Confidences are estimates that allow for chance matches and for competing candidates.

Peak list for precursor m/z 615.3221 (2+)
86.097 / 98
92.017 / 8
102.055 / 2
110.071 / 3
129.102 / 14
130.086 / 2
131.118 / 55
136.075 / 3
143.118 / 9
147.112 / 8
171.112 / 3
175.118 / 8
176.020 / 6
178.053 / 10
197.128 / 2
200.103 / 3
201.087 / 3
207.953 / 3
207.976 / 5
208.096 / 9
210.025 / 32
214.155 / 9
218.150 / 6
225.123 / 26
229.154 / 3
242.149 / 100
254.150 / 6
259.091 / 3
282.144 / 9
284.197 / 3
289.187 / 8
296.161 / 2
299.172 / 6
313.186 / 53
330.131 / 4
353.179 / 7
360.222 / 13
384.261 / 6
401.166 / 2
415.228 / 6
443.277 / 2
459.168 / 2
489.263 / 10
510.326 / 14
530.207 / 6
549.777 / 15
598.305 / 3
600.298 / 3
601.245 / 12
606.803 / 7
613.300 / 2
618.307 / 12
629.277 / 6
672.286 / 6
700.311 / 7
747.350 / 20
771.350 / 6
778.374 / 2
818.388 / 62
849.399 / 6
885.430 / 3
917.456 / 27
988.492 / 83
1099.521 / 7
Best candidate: LQAVAEEEAAAK
Posterior probability: 99%
Competing matches: none in contention
Chemical formula: C52H88N14O20
Calculated mass: 1228.6299 Da
Error: -0.2 ppm
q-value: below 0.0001
Organism: Amycolatopsis mediterranei
Precursor neutral mass: 1228.630 Da
Fragment matches:
86.097 / 98 (Imm-L/I)
92.017 / 8 (?)
102.055 / 2 (Imm-E)
110.071 / 3 (?)
129.102 / 14 (y1-H2O)
130.086 / 2 (y1-NH3)
131.118 / 55 (?)
136.075 / 3 (?)
143.118 / 9 (int. AV-CO)
147.112 / 8 (y1)
171.112 / 3 (int. AV)
175.118 / 8 (?)
176.020 / 6 (?)
178.053 / 10 (?)
197.128 / 2 (?)
200.103 / 3 (int. QA)
201.087 / 3 (int. AE)
207.953 / 3 (?)
207.976 / 5 (?)
208.096 / 9 (?)
210.025 / 32 (?)
214.155 / 9 (a2)
218.150 / 6 (y2)
225.123 / 26 (b2-NH3)
229.154 / 3 (?)
242.149 / 100 (b2)
254.150 / 6 (?)
259.091 / 3 (int. EE)
282.144 / 9 (?)
284.197 / 3 (?)
289.187 / 8 (y3)
296.161 / 2 (b3-NH3)
299.172 / 6 (int. QAV)
313.186 / 53 (b3)
330.131 / 4 (int. AEE)
353.179 / 7 (?)
360.222 / 13 (y4)
384.261 / 6 (?)
401.166 / 2 (int. EEAA)
415.228 / 6 (?)
443.277 / 2 (?)
459.168 / 2 (int. AEEE)
489.263 / 10 (y5)
510.326 / 14 (?)
530.207 / 6 (?)
549.777 / 15 (y11-H2O(2+))
598.305 / 3 (?)
600.298 / 3 (y6-H2O)
601.245 / 12 (?)
606.803 / 7 (prec-NH3(2+))
613.300 / 2 (?)
618.307 / 12 (y6)
629.277 / 6 (?)
672.286 / 6 (?)
700.311 / 7 (?)
747.350 / 20 (y7)
771.350 / 6 (?)
778.374 / 2 (?)
818.388 / 62 (y8)
849.399 / 6 (?)
885.430 / 3 (?)
917.456 / 27 (y9)
988.492 / 83 (y10)
1099.521 / 7 (y11-NH3)

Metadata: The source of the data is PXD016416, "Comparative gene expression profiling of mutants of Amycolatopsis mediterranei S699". The sample originates from Amycolatopsis mediterranei S699. Sample conditions: material: cells. Proteins were subjected to digestion with trypsin. MS/MS acquired on Q Exactive.